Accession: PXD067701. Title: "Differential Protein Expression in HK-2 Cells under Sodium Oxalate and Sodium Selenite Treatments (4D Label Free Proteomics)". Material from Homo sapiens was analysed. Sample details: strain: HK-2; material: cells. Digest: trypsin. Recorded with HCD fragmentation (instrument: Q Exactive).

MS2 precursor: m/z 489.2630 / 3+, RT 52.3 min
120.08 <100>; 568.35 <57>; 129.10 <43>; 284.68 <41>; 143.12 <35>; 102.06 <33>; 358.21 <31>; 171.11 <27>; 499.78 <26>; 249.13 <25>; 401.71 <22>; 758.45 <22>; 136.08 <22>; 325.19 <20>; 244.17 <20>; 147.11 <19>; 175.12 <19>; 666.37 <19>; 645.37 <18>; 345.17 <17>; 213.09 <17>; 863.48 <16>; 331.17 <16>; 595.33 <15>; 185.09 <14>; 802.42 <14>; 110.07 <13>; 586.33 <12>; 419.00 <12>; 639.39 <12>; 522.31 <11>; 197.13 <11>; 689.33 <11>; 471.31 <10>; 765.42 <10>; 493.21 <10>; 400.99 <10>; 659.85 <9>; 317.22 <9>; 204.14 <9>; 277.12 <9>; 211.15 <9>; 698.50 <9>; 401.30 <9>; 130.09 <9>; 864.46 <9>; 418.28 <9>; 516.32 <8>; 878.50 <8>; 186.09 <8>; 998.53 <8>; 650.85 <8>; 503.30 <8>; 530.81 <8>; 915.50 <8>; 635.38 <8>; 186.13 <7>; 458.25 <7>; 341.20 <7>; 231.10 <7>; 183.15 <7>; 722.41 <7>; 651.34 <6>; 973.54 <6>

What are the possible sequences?
1. FEESSKLEDLLR - 0.99

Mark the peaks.
y1	175.12
y3	401.30
y4	516.32
y5	645.37
y6	758.45
y9^2+	530.81
y10^2+	595.33
y11^2+	659.85
b2	277.12
y10-18^2+	586.33
y11-18^2+	650.85
y11-17^2+	651.34
a2	249.13
E immonium	102.06
F immonium	120.08

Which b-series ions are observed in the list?
b2.

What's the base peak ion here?
Peak m/z 120.08 -> F immonium: the immonium ion of phenylalanine.